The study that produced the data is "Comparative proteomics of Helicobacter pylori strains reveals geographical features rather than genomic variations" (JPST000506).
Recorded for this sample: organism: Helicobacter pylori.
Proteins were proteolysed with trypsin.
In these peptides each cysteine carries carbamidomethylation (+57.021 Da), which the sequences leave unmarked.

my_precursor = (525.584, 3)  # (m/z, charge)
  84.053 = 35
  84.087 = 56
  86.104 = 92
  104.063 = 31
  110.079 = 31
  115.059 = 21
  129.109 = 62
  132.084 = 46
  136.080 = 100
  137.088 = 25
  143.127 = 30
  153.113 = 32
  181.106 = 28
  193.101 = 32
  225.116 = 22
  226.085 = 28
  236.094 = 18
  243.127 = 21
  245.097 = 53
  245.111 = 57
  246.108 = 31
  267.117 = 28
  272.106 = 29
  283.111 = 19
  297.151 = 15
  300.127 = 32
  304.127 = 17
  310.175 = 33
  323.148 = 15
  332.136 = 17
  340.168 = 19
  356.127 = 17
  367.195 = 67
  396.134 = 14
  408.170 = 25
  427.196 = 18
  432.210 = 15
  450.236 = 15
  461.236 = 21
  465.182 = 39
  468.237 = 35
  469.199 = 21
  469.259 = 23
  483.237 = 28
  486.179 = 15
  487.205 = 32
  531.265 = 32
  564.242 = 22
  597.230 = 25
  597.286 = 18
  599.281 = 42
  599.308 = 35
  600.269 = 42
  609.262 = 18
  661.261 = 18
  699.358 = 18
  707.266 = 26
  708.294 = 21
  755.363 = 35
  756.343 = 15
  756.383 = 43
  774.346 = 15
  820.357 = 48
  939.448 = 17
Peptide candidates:
1. NQPM(ox)YGLGVMTGYK: 0.99
Mods: oxidation on M4
Explained intensity: 24%
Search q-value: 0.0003
Observed mass: 1573.730 Da
Order not shown by the fragments: N1-P3, Y5-G6, G8-V9, Y13-K14
Peak identities:
226.085	b(2)-NH3
310.175	y(2)
340.168	b(3)
367.195	y(3)
450.236	y(4)-H2O
465.182	int(PM(ox)YG)
468.237	y(4)
469.199	b(4)-H2O
487.205	b(4)
599.281	y(5)
609.262	y(11)-H2O^2
707.266	b(6)
755.363	y(7)
820.357	b(7)